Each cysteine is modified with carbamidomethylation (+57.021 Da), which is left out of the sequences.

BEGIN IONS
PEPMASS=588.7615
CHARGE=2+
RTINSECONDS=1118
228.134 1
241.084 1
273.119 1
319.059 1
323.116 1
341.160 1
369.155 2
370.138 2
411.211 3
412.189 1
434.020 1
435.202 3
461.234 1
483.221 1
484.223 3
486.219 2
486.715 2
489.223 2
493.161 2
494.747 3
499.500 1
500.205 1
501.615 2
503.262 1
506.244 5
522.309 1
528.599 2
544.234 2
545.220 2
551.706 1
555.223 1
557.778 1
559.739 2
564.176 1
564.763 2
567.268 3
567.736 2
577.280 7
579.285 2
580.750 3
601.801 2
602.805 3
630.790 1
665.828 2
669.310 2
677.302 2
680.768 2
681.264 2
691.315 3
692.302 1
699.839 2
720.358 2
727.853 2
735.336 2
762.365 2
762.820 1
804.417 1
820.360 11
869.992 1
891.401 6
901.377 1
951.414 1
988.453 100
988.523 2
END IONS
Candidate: GMPAENAAMER [0.99]
PTMs: none | Monoisotopic mass: 1175.5063 Da | Precursor error: +1.8 ppm | Intensity explained: 59% | Bonds covered: 7 of 10 | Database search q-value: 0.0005 | Protein match: Leucine--tRNA ligase (leuS, B8GW27) | Location: 83-93 | Protein's organism: Caulobacter vibrioides | Neutral mass: 1175.508 Da | Termini: one end was not made by the enzyme | Residues whose order the peaks leave open: G1-M2, M9-R11
Peak identities: 435.20 y3+ | 483.22 int(PAENA) | 486.22 y9-NH3++ | 506.24 y4+ | 577.28 y5+ | 691.32 y6+ | 820.36 y7+ | 891.40 y8+ | 988.45 y9+

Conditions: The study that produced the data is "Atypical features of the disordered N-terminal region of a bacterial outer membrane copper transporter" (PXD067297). The analysed material came from Caulobacter vibrioides NA1000. The sample: strain: NA1000; medium: PYE. Digestion protease: trypsin. Acquisition was done on timsTOF Pro.